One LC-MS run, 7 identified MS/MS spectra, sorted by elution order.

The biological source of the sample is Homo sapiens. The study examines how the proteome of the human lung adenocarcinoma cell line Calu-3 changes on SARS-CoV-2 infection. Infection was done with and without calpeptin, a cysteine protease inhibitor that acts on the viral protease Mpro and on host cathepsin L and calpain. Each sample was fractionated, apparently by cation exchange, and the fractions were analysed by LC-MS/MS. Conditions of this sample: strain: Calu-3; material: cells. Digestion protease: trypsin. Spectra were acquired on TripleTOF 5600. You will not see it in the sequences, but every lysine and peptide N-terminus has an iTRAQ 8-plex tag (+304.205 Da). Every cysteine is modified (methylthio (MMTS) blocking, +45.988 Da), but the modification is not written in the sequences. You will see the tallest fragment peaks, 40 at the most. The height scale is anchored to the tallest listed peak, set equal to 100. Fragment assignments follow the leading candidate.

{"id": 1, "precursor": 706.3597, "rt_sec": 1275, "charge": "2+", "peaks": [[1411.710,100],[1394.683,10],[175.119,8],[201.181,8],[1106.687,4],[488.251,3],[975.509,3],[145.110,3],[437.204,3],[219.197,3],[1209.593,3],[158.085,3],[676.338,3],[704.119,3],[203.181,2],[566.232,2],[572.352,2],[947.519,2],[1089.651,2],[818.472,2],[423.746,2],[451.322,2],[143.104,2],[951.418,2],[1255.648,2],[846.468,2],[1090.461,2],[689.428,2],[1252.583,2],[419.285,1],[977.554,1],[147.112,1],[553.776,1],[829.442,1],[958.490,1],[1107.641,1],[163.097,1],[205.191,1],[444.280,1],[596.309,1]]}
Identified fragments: 1411.710 is precursor+, 175.119 is y1+, 975.509 is b5+, 437.204 is y3+, 566.232 is y4+, 572.352 is b2-NH3+, 947.519 is a5+, 818.472 is a4+, 423.746 is b4++, 951.418 is y7+, 846.468 is b4+, 689.428 is a3+, 553.776 is b6++, 829.442 is b4-NH3+, 958.490 is b5-NH3+
Likeliest peptide: RQQEEMMR
Probability correct: 0.99
Alternative assignments: none in contention

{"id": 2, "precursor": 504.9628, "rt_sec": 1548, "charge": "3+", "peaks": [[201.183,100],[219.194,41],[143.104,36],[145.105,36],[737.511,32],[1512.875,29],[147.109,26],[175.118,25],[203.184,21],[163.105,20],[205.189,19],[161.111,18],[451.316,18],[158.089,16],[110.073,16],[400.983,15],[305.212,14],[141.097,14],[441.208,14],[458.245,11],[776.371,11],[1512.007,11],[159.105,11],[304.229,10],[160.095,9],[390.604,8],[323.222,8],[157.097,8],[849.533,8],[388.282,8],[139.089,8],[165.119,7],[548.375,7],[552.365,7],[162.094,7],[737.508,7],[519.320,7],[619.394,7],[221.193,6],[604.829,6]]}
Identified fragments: 737.511 is b1+, 1512.875 is precursor+, 175.118 is y1+, 305.212 is whole tag, 441.208 is y4-NH3+, 458.245 is y4+, 776.371 is y7+, 519.320 is b4-H2O++
Likeliest peptide: KFGNPGER
Probability correct: 0.90
Alternative assignments: none in contention

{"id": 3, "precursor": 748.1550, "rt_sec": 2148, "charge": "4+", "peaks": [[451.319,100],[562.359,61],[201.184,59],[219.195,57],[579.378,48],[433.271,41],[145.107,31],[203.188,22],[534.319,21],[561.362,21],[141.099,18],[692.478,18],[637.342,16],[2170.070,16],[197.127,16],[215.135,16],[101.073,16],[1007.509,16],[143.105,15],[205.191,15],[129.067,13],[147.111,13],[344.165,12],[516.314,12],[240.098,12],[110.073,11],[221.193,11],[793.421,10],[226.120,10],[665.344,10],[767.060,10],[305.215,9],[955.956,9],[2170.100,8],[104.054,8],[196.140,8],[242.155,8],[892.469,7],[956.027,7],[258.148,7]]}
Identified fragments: 451.319 is y1+, 562.359 is y2-NH3+, 579.378 is y2+, 433.271 is b1+, 534.319 is b2+, 1007.509 is b6+, 516.314 is b2-H2O+, 110.073 is imm H, 793.421 is b4+, 226.120 is int PQ, 305.215 is whole tag, 955.956 is b14-NH3++, 2170.100 is b16+, 104.054 is imm M
Likeliest peptide: QTMQVDEHARPQTTLEQLQK
Probability correct: 0.90
Alternative assignments: none in contention

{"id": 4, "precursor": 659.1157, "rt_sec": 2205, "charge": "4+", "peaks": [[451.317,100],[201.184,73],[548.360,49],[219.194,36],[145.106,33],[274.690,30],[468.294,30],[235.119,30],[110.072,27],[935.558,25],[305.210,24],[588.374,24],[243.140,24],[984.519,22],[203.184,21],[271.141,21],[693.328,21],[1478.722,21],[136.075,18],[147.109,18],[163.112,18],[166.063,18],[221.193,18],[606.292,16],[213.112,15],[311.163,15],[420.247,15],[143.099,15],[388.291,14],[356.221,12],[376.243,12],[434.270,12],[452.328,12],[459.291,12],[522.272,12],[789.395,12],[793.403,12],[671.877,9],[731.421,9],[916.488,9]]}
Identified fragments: 451.317 is y1+, 548.360 is y2+, 274.690 is y2++, 110.072 is imm H, 305.210 is whole tag, 693.328 is b4+, 1478.722 is b11+, 606.292 is b3+, 789.395 is b12++
Likeliest peptide: GEDSVPDTVHHVVVPVNPK
Probability correct: 0.90
Alternative assignments: none in contention

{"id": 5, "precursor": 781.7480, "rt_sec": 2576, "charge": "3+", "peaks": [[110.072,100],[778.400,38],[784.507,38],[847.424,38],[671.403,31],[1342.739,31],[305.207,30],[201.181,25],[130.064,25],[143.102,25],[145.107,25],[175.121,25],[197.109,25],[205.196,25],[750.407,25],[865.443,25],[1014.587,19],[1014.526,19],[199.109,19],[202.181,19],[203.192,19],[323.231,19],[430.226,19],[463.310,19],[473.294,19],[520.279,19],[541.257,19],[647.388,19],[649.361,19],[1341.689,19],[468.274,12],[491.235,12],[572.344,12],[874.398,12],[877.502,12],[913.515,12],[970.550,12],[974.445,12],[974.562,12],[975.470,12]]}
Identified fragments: 110.072 is imm H, 778.400 is b4+, 784.507 is y7+, 847.424 is b5-H2O+, 175.121 is y1+, 750.407 is a4+, 865.443 is b5+, 1014.587 is y9+, 649.361 is b3+, 572.344 is y5+
Likeliest peptide: GTWESHPETTELVVLQGR
Probability correct: 0.90
Alternative assignments: none in contention

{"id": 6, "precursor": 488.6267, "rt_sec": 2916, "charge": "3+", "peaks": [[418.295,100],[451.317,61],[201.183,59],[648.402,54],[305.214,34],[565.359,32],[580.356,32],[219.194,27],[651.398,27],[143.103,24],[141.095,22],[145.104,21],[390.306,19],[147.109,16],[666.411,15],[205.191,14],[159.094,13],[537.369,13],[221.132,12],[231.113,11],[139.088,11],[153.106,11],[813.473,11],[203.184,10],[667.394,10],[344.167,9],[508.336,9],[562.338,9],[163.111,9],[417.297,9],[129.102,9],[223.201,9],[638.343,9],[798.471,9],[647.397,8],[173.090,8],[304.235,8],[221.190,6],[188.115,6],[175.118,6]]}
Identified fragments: 418.295 is b1+, 451.317 is y1+, 648.402 is b3-H2O+, 305.214 is whole tag, 565.359 is b2+, 580.356 is y2+, 651.398 is y3+, 390.306 is a1+, 666.411 is b3+, 537.369 is a2+, 813.473 is b4+, 798.471 is y4+
Likeliest peptide: IFTFAEK
Probability correct: 0.99
Alternative assignments: none in contention

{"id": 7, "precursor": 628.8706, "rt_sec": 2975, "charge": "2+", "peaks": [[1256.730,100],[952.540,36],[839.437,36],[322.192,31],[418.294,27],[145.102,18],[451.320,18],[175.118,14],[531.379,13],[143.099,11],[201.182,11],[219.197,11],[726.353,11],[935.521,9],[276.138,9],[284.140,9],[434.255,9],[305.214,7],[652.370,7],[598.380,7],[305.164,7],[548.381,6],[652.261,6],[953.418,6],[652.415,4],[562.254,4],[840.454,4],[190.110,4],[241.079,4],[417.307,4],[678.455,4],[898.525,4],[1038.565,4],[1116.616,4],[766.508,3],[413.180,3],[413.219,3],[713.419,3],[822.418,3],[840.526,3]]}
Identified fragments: 1256.730 is precursor+, 839.437 is y6+, 418.294 is b1+, 175.118 is y1+, 531.379 is b2+, 726.353 is y5+, 305.214 is whole tag, 305.164 is y2-NH3+, 562.254 is y4-NH3+, 678.455 is b3+, 822.418 is y6-NH3+
Likeliest peptide: ILFQEFR
Probability correct: 0.98
Alternative assignments: none in contention